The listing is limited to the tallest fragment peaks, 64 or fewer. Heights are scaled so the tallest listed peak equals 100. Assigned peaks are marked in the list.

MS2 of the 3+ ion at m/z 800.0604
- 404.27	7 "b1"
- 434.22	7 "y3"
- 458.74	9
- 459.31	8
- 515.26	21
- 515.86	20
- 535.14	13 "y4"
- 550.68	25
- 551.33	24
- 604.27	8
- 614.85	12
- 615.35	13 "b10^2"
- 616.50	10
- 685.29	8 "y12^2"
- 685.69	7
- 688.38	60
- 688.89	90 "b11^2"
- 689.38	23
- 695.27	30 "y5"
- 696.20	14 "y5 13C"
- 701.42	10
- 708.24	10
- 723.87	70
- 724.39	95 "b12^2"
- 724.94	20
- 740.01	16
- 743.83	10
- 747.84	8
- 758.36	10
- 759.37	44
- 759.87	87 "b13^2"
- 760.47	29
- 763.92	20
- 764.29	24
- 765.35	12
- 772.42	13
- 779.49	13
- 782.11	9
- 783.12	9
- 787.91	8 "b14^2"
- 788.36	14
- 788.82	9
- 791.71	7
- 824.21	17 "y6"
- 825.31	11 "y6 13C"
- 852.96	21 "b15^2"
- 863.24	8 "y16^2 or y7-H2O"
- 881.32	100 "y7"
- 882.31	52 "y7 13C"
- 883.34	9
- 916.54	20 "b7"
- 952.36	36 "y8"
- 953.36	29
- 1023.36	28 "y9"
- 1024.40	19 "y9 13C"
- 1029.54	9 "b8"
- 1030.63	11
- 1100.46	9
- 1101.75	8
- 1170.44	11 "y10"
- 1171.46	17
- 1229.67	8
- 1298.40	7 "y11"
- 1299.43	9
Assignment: [TMTpro]-VVLGGEGLAQFAAGEC[Carbamidomethyl]TDHY
ID confidence: very high, 99%
Error: -0.1 ppm
Share of listed intensity explained: 51%
Protein: Iron utilization protein (KY5_1423, A0A291Q3Y7)
Organism: Streptomyces formicae
Termini: one end was not made by the enzyme
Order not shown by the fragments: V2-G7, D18-Y20

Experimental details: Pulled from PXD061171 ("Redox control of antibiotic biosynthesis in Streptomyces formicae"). Sample from Streptomyces formicae. Sample conditions: material: whole-cell biomass; medium: SFM agar; time: 5 days growth. Digest: trypsin. Precursors were fragmented using CID; instrument: Orbitrap Eclipse. Fragments were measured at unit resolution, so match them within 0.5 m/z.